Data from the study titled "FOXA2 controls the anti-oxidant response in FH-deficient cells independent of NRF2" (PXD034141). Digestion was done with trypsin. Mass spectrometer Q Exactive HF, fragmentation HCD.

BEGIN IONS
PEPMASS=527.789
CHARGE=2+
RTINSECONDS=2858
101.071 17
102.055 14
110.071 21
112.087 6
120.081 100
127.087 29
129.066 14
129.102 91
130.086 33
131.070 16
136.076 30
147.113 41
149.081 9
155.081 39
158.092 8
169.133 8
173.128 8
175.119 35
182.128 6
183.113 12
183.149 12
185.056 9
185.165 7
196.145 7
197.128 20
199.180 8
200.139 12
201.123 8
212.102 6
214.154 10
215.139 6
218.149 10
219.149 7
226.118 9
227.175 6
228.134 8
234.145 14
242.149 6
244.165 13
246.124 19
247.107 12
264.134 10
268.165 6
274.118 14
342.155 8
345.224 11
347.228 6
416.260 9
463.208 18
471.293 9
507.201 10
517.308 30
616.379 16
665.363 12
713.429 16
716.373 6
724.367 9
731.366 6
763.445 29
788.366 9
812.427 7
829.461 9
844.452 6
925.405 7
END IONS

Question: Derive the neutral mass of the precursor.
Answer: From (m/z − 1.00728) × 2 we get 1053.563 Da.

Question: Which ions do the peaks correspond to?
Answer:
* 101.071 = a1
* 112.087 = imm R-NH3
* 120.081 = imm F
* 136.076 = imm Y
* 158.092 = y1-NH3
* 175.119 = y1
* 242.149 = int(AGL)
* 264.134 = a2
* 274.118 = b2-H2O
* 345.224 = y3
* 416.260 = y4
* 517.308 = y5
* 616.379 = y6
* 763.445 = y7

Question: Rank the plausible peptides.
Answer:
1. QYFVTAGLR (confidence 0.99)

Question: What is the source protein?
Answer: WD repeat-containing protein 76 (Wdr76, A6PWY4), residues 459 to 467.